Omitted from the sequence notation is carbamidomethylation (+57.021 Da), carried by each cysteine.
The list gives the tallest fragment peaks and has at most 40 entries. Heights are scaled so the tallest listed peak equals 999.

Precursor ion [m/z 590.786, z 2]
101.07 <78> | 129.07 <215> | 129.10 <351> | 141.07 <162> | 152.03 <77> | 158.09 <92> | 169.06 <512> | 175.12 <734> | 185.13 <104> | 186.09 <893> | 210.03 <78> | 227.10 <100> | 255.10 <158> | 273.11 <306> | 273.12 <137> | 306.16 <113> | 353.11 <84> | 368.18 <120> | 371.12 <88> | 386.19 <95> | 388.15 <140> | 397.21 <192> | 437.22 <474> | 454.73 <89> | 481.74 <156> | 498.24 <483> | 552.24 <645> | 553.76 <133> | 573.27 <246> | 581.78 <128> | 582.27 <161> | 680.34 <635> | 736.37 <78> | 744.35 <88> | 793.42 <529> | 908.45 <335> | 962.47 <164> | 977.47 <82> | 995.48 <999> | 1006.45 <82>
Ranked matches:
- GQSDLKDFDR (prob. 0.99)
PTMs: none
Intensity explained: 76%
Backbone bonds with an ion: 7 of 9
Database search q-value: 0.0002
Residues whose order the peaks leave open: G1-Q2, F8-D9
Peak annotations: 995.48 = y(8) | 186.09 = b(2) | 175.12 = y(1) | 552.24 = y(4) | 680.34 = y(5) | 793.42 = y(6) | 169.06 = b(2)-17 | 498.24 = y(8)^2 | 437.22 = y(3) | 908.45 = y(7) | 397.21 = y(6)^2 | 582.27 = prec-17^2 | 388.15 = b(4) | 273.12 = b(3) | 553.76 = y(9)-17^2 | 581.78 = prec-18^2 | 306.16 = b(6)-18^2 | 158.09 = a(2) | 454.73 = y(7)^2 | 371.12 = b(4)-17 | 744.35 = b(7) | 1006.45 = b(9) | 977.47 = y(8)-18 | 101.07 = imm. Q

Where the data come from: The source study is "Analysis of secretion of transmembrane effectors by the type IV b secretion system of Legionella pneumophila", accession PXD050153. This one is from Legionella pneumophila. Proteolytic enzyme: trypsin. Mass spectrometer Q Exactive, fragmentation HCD.